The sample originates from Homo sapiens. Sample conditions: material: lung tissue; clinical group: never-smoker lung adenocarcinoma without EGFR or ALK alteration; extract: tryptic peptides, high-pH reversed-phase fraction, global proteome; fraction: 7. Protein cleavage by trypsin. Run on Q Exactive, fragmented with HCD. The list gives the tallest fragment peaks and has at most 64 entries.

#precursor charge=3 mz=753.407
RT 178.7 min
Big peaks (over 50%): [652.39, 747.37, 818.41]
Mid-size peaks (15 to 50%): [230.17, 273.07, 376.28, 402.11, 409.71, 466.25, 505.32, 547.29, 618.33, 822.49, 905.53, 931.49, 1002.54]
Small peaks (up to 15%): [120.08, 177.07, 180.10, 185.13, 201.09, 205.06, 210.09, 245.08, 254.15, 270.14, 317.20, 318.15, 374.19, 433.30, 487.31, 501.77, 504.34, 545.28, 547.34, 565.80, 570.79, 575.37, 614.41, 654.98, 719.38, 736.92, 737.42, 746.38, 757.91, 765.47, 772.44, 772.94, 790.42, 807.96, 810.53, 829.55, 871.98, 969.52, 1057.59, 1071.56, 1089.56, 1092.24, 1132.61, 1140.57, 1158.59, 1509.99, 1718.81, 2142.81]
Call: (tmt)-STEAEALASSLM(ox)GLFEK(tmt)
Certainty: almost certain
Modified residues: a TMT 6/10/11-plex tag on the N-terminus, oxidation on M12 and a TMT 6/10/11-plex tag on K17
Bonds covered: 14 of 16
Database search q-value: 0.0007
Source protein: Rab GDP dissociation inhibitor beta (GDI2, P50395)
Taxon: Homo sapiens
Neutral mass: 2257.199 Da
Order taken from the database: T2-E3, S10-L11
Fragment matches:
- 120.08: imm(F)
- 177.07: M(ox)G-CO internal
- 185.13: AL internal
- 201.09: EA internal
- 205.06: M(ox)G internal
- 230.17: whole tag
- 317.20: b(1)+
- 318.15: LM(ox)G internal
- 376.28: y(1)+
- 487.31: y(2)-H2O+
- 505.32: y(2)+
- 547.29: b(3)+
- 618.33: b(4)+
- 652.39: y(3)+
- 719.38: a(5)+
- 747.37: b(5)+
- 765.47: y(4)+
- 790.42: a(6)+
- 818.41: b(6)+
- 822.49: y(5)+
- 905.53: y(6)-CH4SO+
- 931.49: b(7)+
- 969.52: y(6)+
- 1002.54: b(8)+
- 1071.56: b(9)-H2O+
- 1089.56: b(9)+
- 1158.59: b(10)-H2O+